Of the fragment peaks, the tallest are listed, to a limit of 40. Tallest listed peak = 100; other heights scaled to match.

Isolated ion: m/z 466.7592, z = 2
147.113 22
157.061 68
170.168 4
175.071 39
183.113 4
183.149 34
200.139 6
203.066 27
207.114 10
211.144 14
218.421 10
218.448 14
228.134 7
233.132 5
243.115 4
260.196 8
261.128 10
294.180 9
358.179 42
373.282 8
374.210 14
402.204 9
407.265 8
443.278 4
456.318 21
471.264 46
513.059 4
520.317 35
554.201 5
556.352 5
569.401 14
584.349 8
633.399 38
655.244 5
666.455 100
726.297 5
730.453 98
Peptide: SDPIM(ox)LLK 0.99
Modified residues: oxidation on M5; Chemical formula: C41H73N9O13S; Theoretical neutral mass: 931.5049 Da; Precursor error: -1.1 ppm; Bonds covered: 6 of 7; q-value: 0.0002; Protein's organism: Homo sapiens
Peak assignments:
147.113 22 y1
157.061 68 none
170.168 4 none
175.071 39 a2
183.113 4 none
183.149 34 none
200.139 6 none
203.066 27 b2
207.114 10 none
211.144 14 none
218.421 10 none
218.448 14 none
228.134 7 none
233.132 5 none
243.115 4 none
260.196 8 y2
261.128 10 none
294.180 9 none
358.179 42 PIM(ox) internal
373.282 8 y3
374.210 14 IM(ox)L internal
402.204 9 none
407.265 8 none
443.278 4 none
456.318 21 y4-64
471.264 46 PIM(ox)L internal
513.059 4 none
520.317 35 y4
554.201 5 none
556.352 5 none
569.401 14 y5-64
584.349 8 PIM(ox)LL internal
633.399 38 y5
655.244 5 none
666.455 100 y6-64
726.297 5 none
730.453 98 y6

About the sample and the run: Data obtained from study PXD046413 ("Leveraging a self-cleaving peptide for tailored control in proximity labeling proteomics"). Organism(s): Homo sapiens. Conditions of this sample: material: cells; extract: streptavidin pull-down of biotinylated proteins. Enzyme used for proteolysis: trypsin. The experiment used Q Exactive HF as its mass spectrometer. Peaks come from MaxQuant's processed lists, in which most multiply charged fragments are given as 1+.